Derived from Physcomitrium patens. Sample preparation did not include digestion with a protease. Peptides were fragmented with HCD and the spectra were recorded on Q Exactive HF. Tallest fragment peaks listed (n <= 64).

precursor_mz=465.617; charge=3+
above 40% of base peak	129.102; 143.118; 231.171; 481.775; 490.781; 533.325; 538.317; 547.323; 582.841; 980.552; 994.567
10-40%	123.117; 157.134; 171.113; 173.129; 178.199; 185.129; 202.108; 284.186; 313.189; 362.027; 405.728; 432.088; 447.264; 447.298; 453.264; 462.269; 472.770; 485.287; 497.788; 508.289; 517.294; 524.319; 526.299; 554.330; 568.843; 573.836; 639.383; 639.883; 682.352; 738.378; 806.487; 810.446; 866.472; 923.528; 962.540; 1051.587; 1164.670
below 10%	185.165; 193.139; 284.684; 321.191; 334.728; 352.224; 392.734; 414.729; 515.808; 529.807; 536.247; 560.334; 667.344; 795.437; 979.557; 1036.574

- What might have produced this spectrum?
  GIKKPPGGASSIALV
Assignment confidence: 99%
Alternatives: nothing close

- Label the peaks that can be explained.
  143.118  a2
157.134  int(IA-CO)
171.113  b2
185.129  int(IA)
231.171  y2
447.264  b10^2+
481.775  b11-H2O^2+
490.781  b11^2+
538.317  b12-H2O^2+
547.323  b12^2+
573.836  b13-H2O^2+
582.841  b13^2+
639.383  b14^2+
639.883  b14^2+ M+1
806.487  b9
962.540  b11-H2O
980.552  b11
1164.670  b13

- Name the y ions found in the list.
  y2.

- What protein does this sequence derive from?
  DUF4057 domain-containing protein (LOC112295770, A0A2K1IY16), residues 319 to 333; the same sequence is also encoded elsewhere (other genes: 1).

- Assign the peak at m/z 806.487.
  You are looking at b9 at m/z 806.487, which corresponds to the first 9 residues (GIKKPPGGA), charge 1+.